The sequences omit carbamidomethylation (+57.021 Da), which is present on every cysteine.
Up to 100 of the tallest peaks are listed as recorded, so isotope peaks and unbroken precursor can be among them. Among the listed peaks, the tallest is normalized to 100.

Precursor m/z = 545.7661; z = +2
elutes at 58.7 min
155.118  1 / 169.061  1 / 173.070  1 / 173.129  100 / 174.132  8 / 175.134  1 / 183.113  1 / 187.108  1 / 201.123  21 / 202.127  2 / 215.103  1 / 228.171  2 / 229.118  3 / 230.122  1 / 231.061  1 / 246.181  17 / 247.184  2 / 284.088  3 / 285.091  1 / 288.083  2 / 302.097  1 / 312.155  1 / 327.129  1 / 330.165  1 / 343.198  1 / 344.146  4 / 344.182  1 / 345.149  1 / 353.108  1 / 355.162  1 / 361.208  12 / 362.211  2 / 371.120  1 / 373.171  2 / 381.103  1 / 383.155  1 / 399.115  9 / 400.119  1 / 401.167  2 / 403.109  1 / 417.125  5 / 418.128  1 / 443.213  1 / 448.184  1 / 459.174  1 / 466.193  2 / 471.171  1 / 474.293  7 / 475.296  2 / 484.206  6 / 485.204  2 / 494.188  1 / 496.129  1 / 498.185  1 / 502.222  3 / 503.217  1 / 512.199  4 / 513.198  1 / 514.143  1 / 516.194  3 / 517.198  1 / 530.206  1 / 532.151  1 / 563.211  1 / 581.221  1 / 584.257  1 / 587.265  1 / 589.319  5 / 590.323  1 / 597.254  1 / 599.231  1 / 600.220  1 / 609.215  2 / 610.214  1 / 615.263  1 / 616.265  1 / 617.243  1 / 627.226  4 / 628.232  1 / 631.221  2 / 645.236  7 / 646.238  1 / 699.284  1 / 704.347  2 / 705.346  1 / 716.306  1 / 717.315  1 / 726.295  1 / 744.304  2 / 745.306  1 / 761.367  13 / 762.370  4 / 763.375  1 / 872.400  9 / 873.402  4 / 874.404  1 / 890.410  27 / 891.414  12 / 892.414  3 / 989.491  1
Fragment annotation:
ion	m/z
y2	246.181
y3	361.208
y4	474.293
y5	589.319
y6	704.347
y7	761.367
y8	890.410
b2	201.123
b3	330.165
b6	617.243
y2-H2O	228.171
y3-H2O	343.198
y3-NH3	344.182
y8-H2O	872.400
b2-H2O	183.113
b3-H2O	312.155
b5-H2O	484.206
b6-H2O	599.231
a2	173.129
int. DV-CO	187.108
int. DV	215.103
int. VE	229.118
int. DD	231.061
int. EGD-H2O	284.088
int. GDD	288.083
int. EGD	302.097
int. DDI	344.146
int. VEGD	401.167
int. EGDD	417.125
int. DIDV	443.213
int. DDID	459.174
a2 isotope	174.132
a2 2nd isotope	175.134
b2 isotope	202.127
int. VE isotope	230.122
y2 isotope	247.184
int. EGD-H2O isotope	285.091
int. DDI isotope	345.149
y3 isotope	362.211
int. EGDD isotope	418.128
y4 isotope	475.296
y5 isotope	590.323
y6 isotope	705.346
y7 isotope	762.370
y7 2nd isotope	763.375
y8-H2O isotope	873.402
y8-H2O 2nd isotope	874.404
y8 isotope	891.414
y8 2nd isotope	892.414
Proposed peptide: TVEGDDIDVK (confident)
PTMs: none; Molecular formula: C45H75N11O20; Calculated mass: 1089.5190 Da; Explained intensity: 81%; Bond coverage: 7 of 9; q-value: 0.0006; Order not shown by the fragments: T1-V2, V9-K10

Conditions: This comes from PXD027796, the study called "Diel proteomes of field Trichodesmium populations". Sample conditions: organism: Trichodesmium; material: colonies of mixed morphology; setting: open ocean surface, subtropical Atlantic; extract: SDS protein extract, tryptic digest. Protein digestion was performed with trypsin. Acquisition instrument: Q Exactive HF.